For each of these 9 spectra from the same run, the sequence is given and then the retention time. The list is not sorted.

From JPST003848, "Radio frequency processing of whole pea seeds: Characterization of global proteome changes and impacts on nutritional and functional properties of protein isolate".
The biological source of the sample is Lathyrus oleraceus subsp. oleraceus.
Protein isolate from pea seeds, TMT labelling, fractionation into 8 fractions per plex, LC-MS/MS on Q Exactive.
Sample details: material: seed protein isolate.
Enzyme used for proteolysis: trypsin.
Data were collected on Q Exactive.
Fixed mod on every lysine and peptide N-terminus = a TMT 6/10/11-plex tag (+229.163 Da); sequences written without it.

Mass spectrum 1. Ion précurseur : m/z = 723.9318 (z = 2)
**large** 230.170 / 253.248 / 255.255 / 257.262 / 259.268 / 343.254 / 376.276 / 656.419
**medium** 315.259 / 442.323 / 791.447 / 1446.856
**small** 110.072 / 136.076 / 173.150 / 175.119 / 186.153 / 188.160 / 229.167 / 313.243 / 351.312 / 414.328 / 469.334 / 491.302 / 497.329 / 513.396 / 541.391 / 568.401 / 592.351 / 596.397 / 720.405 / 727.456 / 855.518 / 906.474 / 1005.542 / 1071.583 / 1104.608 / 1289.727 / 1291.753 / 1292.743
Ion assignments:
230.170: intact tag
315.259: a(1)
343.254: b(1)
376.276: y(1)
414.328: a(2)
442.323: b(2)
491.302: y(2)
513.396: a(3)
541.391: b(3)
592.351: y(3)
656.419: b(4)
720.405: y(4)
727.456: b(5)
791.447: y(5)
855.518: b(6)
906.474: y(6)
1005.542: y(7)
1071.583: b(8)
1104.608: y(8)
1446.856: precursor
Best hit: LVVDAQTDK
Estimated confidence: 99%
Close rivals: none
RT (min): 45.8

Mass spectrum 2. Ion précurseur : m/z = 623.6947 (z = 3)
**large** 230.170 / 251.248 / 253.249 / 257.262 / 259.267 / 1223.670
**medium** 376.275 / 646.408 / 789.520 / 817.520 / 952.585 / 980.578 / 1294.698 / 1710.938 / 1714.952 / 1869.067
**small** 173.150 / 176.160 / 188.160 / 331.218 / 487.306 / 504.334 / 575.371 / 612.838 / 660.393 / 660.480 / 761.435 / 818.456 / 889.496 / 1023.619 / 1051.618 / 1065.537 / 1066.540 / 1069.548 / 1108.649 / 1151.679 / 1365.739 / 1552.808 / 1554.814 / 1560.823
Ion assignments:
230.170: intact tag
331.218: b(1)
376.275: y(1)
487.306: y(2)-NH3
504.334: y(2)
575.371: y(3)
646.408: y(4)
660.480: a(2)
761.435: y(5)
789.520: a(3)
817.520: b(3)
818.456: y(6)
889.496: y(7)
952.585: a(4)
980.578: b(4)
1023.619: a(5)
1051.618: b(5)
1108.649: b(6)
1223.670: b(7)
1294.698: b(8)
1365.739: b(9)
1869.067: precursor
Best hit: TKEYAGDAAQK
Estimated confidence: 99%
Close rivals: none
RT (min): 30.6

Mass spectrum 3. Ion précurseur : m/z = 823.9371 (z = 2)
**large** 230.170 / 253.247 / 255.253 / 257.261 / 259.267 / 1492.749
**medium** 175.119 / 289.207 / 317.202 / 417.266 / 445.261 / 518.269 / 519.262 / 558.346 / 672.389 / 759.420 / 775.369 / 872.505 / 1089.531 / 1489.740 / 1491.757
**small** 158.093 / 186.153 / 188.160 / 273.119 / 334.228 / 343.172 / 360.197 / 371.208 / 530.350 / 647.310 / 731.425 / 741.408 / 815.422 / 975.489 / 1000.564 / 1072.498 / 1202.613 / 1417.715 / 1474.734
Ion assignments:
158.093: y(1)-NH3
175.119: y(1)
230.170: intact tag
273.119: ASGG internal
289.207: a(1)
317.202: b(1)
343.172: y(4)-NH3
360.197: y(4)
417.266: a(2)
445.261: b(2)
518.269: y(6)
530.350: a(3)
558.346: b(3)
647.310: y(7)
672.389: b(4)
731.425: a(5)
741.408: b(5)-H2O
759.420: b(5)
775.369: y(8)
815.422: precursor-NH3²⁺
872.505: b(6)
975.489: y(10)
1000.564: b(7)
1072.498: y(11)-NH3
1089.531: y(11)
1202.613: y(12)
Best hit: SQLNSLQEASGGAR
Estimated confidence: 99%
Close rivals: none
RT (min): 35.8

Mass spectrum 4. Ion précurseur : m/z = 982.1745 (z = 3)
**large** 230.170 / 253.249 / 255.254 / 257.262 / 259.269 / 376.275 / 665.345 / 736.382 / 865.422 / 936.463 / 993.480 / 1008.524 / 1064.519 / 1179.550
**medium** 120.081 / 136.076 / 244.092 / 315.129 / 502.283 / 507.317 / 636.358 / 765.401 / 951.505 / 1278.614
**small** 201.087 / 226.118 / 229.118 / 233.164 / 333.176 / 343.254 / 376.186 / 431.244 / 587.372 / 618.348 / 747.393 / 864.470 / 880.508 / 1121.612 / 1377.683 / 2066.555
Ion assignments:
120.081: Imm-F
136.076: Imm-Y
201.087: AE internal
229.118: ID internal
230.170: intact tag
244.092: GAD internal
315.129: AGAD internal
376.186: FID internal
376.275: y(1)
431.244: b(2)
502.283: b(3)
507.317: y(2)
618.348: y(3)-H2O
636.358: y(3)
665.345: b(4)
736.382: b(5)
747.393: y(4)-H2O
765.401: y(4)
864.470: y(5)
865.422: b(6)
936.463: b(7)
951.505: y(6)
993.480: b(8)
1008.524: y(7)
1064.519: b(9)
1121.612: y(8)
1179.550: b(10)
1278.614: b(11)
1377.683: b(12)
Best hit: SNAYAEAGADVVFIDALGSVEEMK
Estimated confidence: 99%
Close rivals: none
RT (min): 91.7

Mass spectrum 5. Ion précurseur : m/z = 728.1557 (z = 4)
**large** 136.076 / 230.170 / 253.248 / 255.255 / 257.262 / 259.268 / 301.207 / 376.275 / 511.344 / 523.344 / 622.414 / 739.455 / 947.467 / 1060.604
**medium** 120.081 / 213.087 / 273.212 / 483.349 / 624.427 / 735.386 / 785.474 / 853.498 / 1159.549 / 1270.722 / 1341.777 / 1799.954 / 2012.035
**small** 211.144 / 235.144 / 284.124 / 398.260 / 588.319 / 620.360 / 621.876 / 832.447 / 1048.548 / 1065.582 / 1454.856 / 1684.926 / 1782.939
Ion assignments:
120.081: Imm-F
136.076: Imm-Y
211.144: PL internal
213.087: PD internal
230.170: intact tag
273.212: a(1)
301.207: b(1)
376.275: y(1)
398.260: b(2)
483.349: a(3)
511.344: b(3)
523.344: y(2)
588.319: KDD internal
620.360: DFK internal
622.414: y(3)
624.427: b(4)
735.386: DFKD internal
739.455: b(5)
785.474: y(4)
853.498: b(6)
947.467: PDFKDD internal
1048.548: b(8)-NH3
1065.582: b(8)
1684.926: b(11)
1782.939: b(12)-NH3
1799.954: b(12)
2012.035: b(14)
Best hit: APLIDNPDFKDDPDLYVFK
Estimated confidence: 99%
Close rivals: none
RT (min): 77.7

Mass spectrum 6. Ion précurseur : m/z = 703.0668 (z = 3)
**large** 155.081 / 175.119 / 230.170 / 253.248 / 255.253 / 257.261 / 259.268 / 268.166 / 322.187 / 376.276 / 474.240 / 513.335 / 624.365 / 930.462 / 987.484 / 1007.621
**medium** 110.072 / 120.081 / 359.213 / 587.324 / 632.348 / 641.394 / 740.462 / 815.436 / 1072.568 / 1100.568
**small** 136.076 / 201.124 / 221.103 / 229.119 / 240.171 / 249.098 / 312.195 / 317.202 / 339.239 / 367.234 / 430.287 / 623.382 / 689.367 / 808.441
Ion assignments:
110.072: Imm-H
155.081: PG internal
201.124: DI-CO internal
229.119: DI internal
230.170: intact tag
268.166: GLP internal
359.213: b(1)
367.234: PGLV internal
376.276: y(1)
474.240: b(2)
513.335: y(2)
587.324: b(3)
623.382: y(3)-H2O
624.365: y(3)-NH3
632.348: PGLVQH internal
641.394: y(3)
740.462: y(4)
815.436: b(5)
930.462: b(6)
987.484: b(7)
1007.621: y(7)
1072.568: a(8)
1100.568: b(8)
Best hit: EDIDLDGLPGLVQHK
Estimated confidence: 99%
Close rivals: none
RT (min): 65.7

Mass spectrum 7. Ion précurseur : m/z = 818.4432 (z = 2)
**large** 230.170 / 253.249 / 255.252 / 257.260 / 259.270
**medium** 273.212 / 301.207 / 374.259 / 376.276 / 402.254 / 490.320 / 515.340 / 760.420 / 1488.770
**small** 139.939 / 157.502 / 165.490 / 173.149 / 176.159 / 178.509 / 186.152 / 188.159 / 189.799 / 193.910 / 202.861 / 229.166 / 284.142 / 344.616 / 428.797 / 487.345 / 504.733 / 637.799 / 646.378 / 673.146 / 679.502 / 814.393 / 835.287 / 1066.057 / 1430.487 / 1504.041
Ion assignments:
230.170: intact tag
273.212: a(1)
301.207: b(1)
374.259: a(2)
376.276: y(1)
402.254: b(2)
487.345: a(3)
490.320: y(2)
515.340: b(3)
646.378: b(4)
760.420: b(5)
Best hit: ATLMNEQENK
Estimated confidence: 99%
Close rivals: none
RT (min): 38.4

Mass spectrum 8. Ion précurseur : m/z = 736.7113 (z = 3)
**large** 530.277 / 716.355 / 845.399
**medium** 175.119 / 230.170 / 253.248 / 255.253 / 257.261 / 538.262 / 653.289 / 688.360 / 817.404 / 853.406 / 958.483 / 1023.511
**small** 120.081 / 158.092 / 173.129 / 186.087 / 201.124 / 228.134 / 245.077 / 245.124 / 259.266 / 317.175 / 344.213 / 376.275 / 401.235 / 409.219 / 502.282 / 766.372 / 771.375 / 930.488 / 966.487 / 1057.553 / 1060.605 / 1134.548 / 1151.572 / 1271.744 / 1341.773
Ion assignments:
120.081: Imm-F
158.092: y(1)-NH3
173.129: LS-CO internal
175.119: y(1)
186.087: QG internal
201.124: LS internal
228.134: VQ internal
230.170: intact tag
245.077: DE internal
245.124: y(2)-NH3
344.213: b(1)
401.235: b(2)
409.219: y(3)
502.282: a(3)
530.277: b(3)
538.262: y(4)
653.289: y(5)
688.360: a(4)
716.355: b(4)
766.372: y(6)
817.404: a(5)
845.399: b(5)
853.406: y(7)
930.488: a(6)
958.483: b(6)
966.487: y(8)
1023.511: y(9)
1057.553: b(7)
1134.548: y(10)-NH3
1151.572: y(10)
Best hit: NGEWEIVQGLSIDEFSR
Estimated confidence: 99%
Close rivals: none
RT (min): 78.9

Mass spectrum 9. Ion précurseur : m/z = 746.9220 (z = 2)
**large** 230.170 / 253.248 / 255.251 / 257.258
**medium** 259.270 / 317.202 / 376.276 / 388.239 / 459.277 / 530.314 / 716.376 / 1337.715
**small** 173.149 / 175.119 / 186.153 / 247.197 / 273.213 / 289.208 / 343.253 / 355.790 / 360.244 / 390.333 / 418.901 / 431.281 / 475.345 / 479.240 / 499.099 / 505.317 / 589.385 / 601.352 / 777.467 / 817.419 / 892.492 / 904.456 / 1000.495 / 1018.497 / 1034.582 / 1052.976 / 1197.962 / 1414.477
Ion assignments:
230.170: intact tag
289.208: a(1)
317.202: b(1)
360.244: a(2)
376.276: y(1)
388.239: b(2)
431.281: a(3)
459.277: b(3)
475.345: y(2)
530.314: b(4)
589.385: y(3)
601.352: b(5)
716.376: b(6)
777.467: y(5)
817.419: b(7)
892.492: y(6)
904.456: b(8)
1000.495: b(9)-H2O
1018.497: b(9)
Best hit: SAAAADTSNVK
Estimated confidence: 99%
Close rivals: none
RT (min): 29.5